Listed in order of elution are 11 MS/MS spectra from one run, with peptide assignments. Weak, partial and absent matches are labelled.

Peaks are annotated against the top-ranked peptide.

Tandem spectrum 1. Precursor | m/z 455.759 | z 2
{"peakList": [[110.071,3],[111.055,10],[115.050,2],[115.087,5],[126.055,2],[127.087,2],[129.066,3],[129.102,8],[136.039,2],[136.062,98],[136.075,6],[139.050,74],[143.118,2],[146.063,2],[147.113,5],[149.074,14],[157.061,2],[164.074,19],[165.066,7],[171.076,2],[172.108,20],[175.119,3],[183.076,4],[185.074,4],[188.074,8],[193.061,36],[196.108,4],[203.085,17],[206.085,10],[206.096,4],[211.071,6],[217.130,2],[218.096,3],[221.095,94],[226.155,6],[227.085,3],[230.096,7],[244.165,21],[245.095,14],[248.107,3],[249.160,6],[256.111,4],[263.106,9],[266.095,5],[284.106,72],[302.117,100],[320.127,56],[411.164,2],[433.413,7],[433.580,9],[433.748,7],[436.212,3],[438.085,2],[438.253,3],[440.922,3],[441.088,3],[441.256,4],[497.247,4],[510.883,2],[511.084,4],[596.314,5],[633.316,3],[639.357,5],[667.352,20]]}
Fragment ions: 147.113 -> y_1 +K; 244.165 -> y_2 +P; 497.247 -> b_4; 596.314 -> b_5 +V; 667.352 -> b_6 +A; 129.102 -> y_1-H2O; 226.155 -> y_2-H2O; 639.357 -> a_6
Potential peptides:
* NRPEVAPK (0.90)

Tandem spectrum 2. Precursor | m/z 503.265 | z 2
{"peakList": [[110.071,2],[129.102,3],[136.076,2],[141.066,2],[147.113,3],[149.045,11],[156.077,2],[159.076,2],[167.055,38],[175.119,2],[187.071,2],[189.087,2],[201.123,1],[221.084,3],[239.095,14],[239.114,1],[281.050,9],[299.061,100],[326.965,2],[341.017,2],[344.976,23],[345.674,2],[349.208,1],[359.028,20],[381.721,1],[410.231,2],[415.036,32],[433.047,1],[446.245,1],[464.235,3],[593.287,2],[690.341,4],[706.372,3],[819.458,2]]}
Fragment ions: 147.113 -> y_1 +K; 349.208 -> y_3 +TT; 464.235 -> y_4 +D; 706.372 -> y_5 +K[GG]; 819.458 -> y_6 +L; 410.231 -> y_6²⁺; 187.071 -> b_2 +AD; 129.102 -> y_1-H2O; 159.076 -> a_2
Potential peptides:
* ADLK[GG]DTTK (0.90)

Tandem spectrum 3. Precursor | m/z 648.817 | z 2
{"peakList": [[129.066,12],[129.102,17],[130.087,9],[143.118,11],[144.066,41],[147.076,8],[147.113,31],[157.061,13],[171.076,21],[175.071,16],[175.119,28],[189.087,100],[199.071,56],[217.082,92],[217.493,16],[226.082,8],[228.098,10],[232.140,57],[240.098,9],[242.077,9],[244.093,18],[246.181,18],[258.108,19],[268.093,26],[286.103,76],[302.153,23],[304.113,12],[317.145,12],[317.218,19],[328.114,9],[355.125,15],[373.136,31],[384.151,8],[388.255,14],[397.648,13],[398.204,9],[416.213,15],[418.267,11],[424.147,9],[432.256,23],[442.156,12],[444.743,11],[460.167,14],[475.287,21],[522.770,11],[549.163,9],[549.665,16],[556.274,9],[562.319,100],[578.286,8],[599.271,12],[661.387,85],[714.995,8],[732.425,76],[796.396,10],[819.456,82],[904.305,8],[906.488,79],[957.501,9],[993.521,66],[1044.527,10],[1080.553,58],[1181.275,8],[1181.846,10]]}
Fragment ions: 147.113 -> y_1 +K; 246.181 -> y_2 +V; 317.218 -> y_3 +A; 388.255 -> y_4 +A; 475.287 -> y_5 +S; 562.319 -> y_6 +S; 661.387 -> y_7 +V; 732.425 -> y_8 +A; 819.456 -> y_9 +S; 906.488 -> y_10 +S; 993.521 -> y_11 +S; 1080.553 -> y_12 +S; 217.082 -> b_2 +DT; 304.113 -> b_3 +S; 129.102 -> y_1-H2O; 130.087 -> y_1-NH3; 444.743 -> y_10-H2O²⁺; 199.071 -> b_2-H2O; 286.103 -> b_3-H2O; 373.136 -> b_4-H2O; 460.167 -> b_5-H2O; 189.087 -> a_2; 147.076 -> internal SS-CO; 157.061 -> internal SS-H2O; 175.071 -> internal SS; 317.145 -> internal SSAA
Potential peptides:
* DTSSSSAVSSAAVK (0.99)

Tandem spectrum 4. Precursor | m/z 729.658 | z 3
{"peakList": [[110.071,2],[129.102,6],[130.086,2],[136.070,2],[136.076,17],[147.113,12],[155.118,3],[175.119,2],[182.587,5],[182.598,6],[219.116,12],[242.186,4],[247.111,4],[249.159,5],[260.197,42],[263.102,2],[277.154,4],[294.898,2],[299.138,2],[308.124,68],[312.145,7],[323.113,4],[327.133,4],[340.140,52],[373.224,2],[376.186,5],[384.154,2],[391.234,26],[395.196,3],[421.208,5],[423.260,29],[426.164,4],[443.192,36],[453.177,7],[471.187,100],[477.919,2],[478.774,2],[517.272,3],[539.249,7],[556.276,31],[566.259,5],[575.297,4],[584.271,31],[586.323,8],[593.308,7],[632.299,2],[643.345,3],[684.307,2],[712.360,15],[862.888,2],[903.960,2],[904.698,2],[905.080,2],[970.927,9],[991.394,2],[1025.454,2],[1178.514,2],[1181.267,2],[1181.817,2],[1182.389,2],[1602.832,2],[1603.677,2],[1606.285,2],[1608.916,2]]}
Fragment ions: 175.119 -> y_1 +R; 517.272 -> y_5; 632.299 -> y_6 +D; 991.394 -> y_9 +DED; 862.888 -> y_14²⁺; 970.927 -> y_16²⁺ +SE; 247.111 -> b_2 +M[Oxidation]V; 219.116 -> a_2; 136.076 -> imm(Y)
Potential peptides:
* M[Oxidation]VSEAEK[GG]YKDEDDAAAER (0.45)
* M[Oxidation]VSEAEKYK[GG]DEDDAAAER (0.40)

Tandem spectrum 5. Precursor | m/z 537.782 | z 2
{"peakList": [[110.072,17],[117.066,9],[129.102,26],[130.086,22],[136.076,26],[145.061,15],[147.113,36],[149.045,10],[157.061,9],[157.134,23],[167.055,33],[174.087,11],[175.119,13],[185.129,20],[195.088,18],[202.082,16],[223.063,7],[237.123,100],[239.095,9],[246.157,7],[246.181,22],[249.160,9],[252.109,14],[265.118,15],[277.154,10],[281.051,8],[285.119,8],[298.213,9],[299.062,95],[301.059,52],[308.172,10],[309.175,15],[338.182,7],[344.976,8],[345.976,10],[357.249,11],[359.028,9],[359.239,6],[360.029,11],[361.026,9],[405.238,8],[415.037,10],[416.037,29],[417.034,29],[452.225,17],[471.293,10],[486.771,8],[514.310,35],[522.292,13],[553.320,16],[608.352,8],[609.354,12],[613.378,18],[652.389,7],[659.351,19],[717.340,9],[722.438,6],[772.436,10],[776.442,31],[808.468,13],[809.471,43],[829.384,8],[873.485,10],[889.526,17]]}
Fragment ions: 147.113 -> y_1 +K; 246.181 -> y_2 +V; 522.292 -> y_4 +FE; 659.351 -> y_5 +H; 772.436 -> y_6 +L; 873.485 -> y_7 +T; 202.082 -> b_2 +NS; 829.384 -> b_7; 129.102 -> y_1-H2O; 130.086 -> y_1-NH3; 285.119 -> b_3-H2O; 174.087 -> a_2; 110.072 -> imm(H)
Potential peptides:
* NSTLHFEVK (0.99)
Probable second peptide in the scan: TYSLHNPIK (2+, m/z 536.79): 265.118 -> b_2; 357.249 -> y_3; 471.293 -> y_4; 608.352 -> y_5; 808.468 -> y_7

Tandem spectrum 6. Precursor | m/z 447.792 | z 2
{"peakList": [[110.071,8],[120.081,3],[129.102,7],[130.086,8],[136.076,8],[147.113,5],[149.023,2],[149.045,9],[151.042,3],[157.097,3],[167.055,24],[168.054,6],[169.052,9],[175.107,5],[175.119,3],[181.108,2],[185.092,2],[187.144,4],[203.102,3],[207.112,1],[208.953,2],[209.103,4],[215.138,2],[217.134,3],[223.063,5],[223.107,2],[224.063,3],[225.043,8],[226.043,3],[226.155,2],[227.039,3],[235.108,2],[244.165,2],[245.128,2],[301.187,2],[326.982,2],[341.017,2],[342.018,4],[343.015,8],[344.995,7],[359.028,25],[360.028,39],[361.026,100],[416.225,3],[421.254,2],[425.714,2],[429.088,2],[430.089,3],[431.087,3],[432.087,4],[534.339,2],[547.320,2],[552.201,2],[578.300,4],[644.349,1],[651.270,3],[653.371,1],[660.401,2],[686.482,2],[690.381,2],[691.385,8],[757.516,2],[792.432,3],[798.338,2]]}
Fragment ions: 147.113 -> y_1 +K; 686.482 -> y_6; 757.516 -> y_7 +A; 209.103 -> b_2 +HA; 421.254 -> b_4 +VL; 534.339 -> b_5 +L; 129.102 -> y_1-H2O; 130.086 -> y_1-NH3; 181.108 -> a_2; 110.071 -> imm(H)
Potential peptides:
* HAVLLTLK (0.90)

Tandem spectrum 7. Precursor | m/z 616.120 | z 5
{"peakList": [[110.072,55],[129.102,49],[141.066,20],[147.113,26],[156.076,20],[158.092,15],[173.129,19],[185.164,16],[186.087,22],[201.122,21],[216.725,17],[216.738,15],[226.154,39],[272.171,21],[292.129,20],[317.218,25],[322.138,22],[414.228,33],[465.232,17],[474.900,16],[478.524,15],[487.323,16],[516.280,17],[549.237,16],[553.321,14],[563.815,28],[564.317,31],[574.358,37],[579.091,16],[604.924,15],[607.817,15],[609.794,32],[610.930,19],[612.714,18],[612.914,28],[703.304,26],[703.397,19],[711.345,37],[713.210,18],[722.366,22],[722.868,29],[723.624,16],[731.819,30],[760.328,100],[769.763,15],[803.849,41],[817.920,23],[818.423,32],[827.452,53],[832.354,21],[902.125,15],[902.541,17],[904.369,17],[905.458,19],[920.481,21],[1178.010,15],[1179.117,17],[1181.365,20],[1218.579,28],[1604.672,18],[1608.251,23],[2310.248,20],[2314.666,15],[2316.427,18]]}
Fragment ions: 147.113 -> y_1 +K; 317.218 -> y_3 +GI; 487.323 -> y_5 +GL; 574.358 -> y_6 +S; 703.397 -> y_7 +E; 818.423 -> y_8 +D; 905.458 -> y_9 +S; 1218.579 -> y_12 +PSE; 609.794 -> y_12²⁺; 722.366 -> y_14²⁺ +PK; 186.087 -> b_2 +NA; 711.345 -> b_12²⁺; 129.102 -> y_1-H2O; 158.092 -> a_2; 612.714 -> parent-NH3⁵⁺; 110.072 -> imm(H); 612.914 -> parent-NH3⁵⁺ isotope; 722.868 -> y_14²⁺ isotope
Potential peptides:
* NAHQVVDHVHFHVIPKPSESDESGLGIK (0.90)

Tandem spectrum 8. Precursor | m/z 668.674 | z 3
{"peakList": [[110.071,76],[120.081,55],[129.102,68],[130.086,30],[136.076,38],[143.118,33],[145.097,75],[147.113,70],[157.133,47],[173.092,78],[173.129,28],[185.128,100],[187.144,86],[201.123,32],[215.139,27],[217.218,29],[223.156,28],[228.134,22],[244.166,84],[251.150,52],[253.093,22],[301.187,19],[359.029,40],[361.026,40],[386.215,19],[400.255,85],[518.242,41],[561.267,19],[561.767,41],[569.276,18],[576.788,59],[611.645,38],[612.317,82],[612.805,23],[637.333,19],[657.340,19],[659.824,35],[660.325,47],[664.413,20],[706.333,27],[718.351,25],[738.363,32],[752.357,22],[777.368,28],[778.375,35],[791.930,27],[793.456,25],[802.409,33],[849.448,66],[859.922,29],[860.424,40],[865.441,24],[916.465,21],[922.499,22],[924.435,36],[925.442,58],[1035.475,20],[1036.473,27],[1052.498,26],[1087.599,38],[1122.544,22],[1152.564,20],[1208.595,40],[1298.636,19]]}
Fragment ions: 147.113 -> y_1 +K; 664.413 -> y_4 +FK[GG]K; 793.456 -> y_5 +E; 922.499 -> y_6 +E; 738.363 -> y_11²⁺; 802.409 -> y_12²⁺ +K; 859.922 -> y_13²⁺ +D; 916.465 -> y_14²⁺ +I; 173.092 -> b_2 +TA; 129.102 -> y_1-H2O; 130.086 -> y_1-NH3; 145.097 -> a_2; 120.081 -> imm(F); 860.424 -> y_13²⁺ isotope
Potential peptides:
* TAIDKDFGSFEEFK[GG]KK (0.65)
* TAIDKDFGSFEEFKK[GG]K (0.35)

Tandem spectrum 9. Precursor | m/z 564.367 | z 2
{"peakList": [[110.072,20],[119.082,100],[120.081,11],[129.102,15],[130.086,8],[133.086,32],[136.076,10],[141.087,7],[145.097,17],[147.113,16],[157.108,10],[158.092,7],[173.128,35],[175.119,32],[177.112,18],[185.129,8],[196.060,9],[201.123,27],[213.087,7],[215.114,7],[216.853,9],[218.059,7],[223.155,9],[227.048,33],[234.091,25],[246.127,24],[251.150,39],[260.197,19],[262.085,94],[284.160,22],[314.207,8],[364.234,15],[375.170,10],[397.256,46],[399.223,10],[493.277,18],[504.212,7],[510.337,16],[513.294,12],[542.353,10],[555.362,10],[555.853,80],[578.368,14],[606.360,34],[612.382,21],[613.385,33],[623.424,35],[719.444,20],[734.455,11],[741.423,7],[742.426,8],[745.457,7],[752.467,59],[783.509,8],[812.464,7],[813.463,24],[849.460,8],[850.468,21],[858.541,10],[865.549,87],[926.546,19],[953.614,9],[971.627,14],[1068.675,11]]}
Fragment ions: 175.119 -> y_1 +R; 745.457 -> y_7; 858.541 -> y_8 +L; 971.627 -> y_9 +L; 783.509 -> b_7; 953.614 -> b_9 +IG; 157.108 -> y_1-H2O; 158.092 -> y_1-NH3; 215.114 -> y_2-NH3; 555.362 -> parent-H2O²⁺; 555.853 -> parent-NH3²⁺
Potential peptides:
* RLLSVITIGR (0.90)
Probable second peptide in the scan: TC[Carbamidomethyl]LELLHLK (2+, m/z 563.82): 147.113 -> y_1; 260.197 -> y_2; 262.085 -> b_2; 375.170 -> b_3; 397.256 -> y_3; 504.212 -> b_4; 510.337 -> y_4; 623.424 -> y_5; 752.467 -> y_6; 865.549 -> y_7

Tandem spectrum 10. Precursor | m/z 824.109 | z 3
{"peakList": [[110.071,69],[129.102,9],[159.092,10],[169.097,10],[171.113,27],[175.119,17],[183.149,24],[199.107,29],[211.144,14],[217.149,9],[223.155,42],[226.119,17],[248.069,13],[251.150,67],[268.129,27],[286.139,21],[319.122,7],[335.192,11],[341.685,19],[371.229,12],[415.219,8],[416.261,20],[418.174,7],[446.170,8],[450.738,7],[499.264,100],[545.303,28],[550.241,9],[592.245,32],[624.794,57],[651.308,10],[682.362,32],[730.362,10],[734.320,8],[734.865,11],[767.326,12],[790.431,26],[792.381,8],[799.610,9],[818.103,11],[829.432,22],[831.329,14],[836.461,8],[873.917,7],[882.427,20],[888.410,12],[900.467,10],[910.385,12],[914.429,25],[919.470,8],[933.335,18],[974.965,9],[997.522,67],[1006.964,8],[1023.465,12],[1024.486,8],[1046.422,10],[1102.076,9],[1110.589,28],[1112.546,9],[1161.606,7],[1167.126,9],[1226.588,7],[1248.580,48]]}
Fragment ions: 335.192 -> y_3 +STK; 790.431 -> y_8; 919.470 -> y_9 +E; 1161.606 -> y_11 +NK; 1110.589 -> y_22²⁺; 1167.126 -> y_23²⁺ +L; 251.150 -> b_2 +HL; 836.461 -> b_8; 129.102 -> y_1-H2O; 159.092 -> y_3-H2O²⁺; 1102.076 -> y_22-NH3²⁺; 223.155 -> a_2; 818.103 -> parent-H2O³⁺; 371.229 -> internal LSGL; 110.071 -> imm(H)
Potential peptides:
* HLSGLTINLSSSVNKEPTGSLSTK (0.90)
Probable second peptide in the scan: TSPIPQLTC[Carbamidomethyl]VGSAC[Carbamidomethyl]R (2+, m/z 823.90): 175.119 -> y_1; 286.139 -> b_3; 550.241 -> y_5; 910.385 -> y_8; 1023.465 -> y_9; 1248.580 -> y_11

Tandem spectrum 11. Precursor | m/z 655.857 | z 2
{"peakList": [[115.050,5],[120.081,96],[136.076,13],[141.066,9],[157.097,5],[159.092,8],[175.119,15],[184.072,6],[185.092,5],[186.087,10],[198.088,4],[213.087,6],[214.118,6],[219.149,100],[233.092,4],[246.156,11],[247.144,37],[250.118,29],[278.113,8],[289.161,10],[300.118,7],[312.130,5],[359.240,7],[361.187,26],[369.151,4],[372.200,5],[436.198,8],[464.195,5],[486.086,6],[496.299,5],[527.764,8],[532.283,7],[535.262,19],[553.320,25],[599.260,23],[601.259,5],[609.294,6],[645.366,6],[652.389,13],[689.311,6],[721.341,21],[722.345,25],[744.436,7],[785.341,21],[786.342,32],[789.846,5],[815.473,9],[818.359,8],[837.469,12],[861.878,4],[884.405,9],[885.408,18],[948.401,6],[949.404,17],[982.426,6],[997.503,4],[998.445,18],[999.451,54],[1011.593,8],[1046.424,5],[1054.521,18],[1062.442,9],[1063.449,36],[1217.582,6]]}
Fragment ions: 175.119 -> y_1 +R; 289.161 -> y_2 +N; 532.283 -> y_5 +GSV; 645.366 -> y_6 +L; 744.436 -> y_7 +V; 815.473 -> y_8 +A; 1011.593 -> y_10 +PV; 185.092 -> b_2 +SP; 300.118 -> b_3 +D; 157.097 -> a_2
Potential peptides:
* SPDPVAVLGSVNR (0.90)
Probable second peptide in the scan: GGAGSGGGSC[Carbamidomethyl]YGC[Carbamidomethyl]GQVGHLAR (3+, m/z 655.62): 115.050 -> b_2; 186.087 -> b_3; 246.156 -> y_2; 359.240 -> y_3; 496.299 -> y_4; 553.320 -> y_5; 652.389 -> y_6; 837.469 -> y_8; 997.503 -> y_9; 1054.521 -> y_10; 1217.582 -> y_11

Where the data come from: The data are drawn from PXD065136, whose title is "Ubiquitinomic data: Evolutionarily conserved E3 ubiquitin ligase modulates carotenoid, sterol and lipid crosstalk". This one is from Phaffia rhodozyma. The sample: strain: CBS 6938; genotype: wild type; material: cells; time: 12 h culture; extract: K-ε-GG ubiquitin remnant peptide enrichment. Digestion was done with trypsin. MS instrument: Q Exactive HF-X | fragmentation: HCD.